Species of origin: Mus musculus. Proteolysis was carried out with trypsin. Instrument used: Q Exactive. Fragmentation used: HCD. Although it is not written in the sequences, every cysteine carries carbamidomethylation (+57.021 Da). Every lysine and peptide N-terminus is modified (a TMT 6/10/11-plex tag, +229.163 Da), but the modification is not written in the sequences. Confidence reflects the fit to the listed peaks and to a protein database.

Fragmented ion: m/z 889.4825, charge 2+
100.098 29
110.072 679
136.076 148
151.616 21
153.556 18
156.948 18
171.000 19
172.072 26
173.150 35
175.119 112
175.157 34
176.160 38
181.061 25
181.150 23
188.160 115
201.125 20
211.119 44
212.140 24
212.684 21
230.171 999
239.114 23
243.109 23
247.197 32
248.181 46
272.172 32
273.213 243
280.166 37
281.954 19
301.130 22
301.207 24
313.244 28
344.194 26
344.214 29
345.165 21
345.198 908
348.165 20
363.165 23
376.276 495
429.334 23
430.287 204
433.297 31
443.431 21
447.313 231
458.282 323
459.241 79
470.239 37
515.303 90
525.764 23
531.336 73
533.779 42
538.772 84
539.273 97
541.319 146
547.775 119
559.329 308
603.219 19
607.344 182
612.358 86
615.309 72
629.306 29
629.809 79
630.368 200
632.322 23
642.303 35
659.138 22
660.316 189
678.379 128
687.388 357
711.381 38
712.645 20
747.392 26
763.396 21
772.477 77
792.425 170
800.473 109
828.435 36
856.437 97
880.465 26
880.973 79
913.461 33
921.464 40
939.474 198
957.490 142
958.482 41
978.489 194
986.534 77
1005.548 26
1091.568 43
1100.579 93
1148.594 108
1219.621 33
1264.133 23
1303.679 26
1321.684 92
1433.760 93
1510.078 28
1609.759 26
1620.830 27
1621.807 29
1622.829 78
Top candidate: DLTAGLGENACAK (secure)
Monoisotopic mass: 1776.9446 Da | Precursor error: +3.3 ppm | Bonds covered: 12 of 12 | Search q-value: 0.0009 | Protein's organism: Mus musculus | Observed mass: 1776.950 Da | Order taken from the database: none
Peaks accounted for:
- 230.171: tag ion
- 345.198: b1
- 376.276: y1
- 430.287: a2
- 447.313: y2
- 458.282: b2
- 531.336: a3
- 541.319: b3-H2O
- 559.329: b3
- 607.344: y3
- 612.358: b4-H2O
- 630.368: b4
- 678.379: y4
- 687.388: b5
- 772.477: a6
- 792.425: y5
- 800.473: b6
- 880.973: p-NH3^2+
- 921.464: y6
- 978.489: y7
- 986.534: b8
- 1091.568: y8
- 1100.579: b9
- 1148.594: y9
- 1219.621: y10
- 1433.760: y12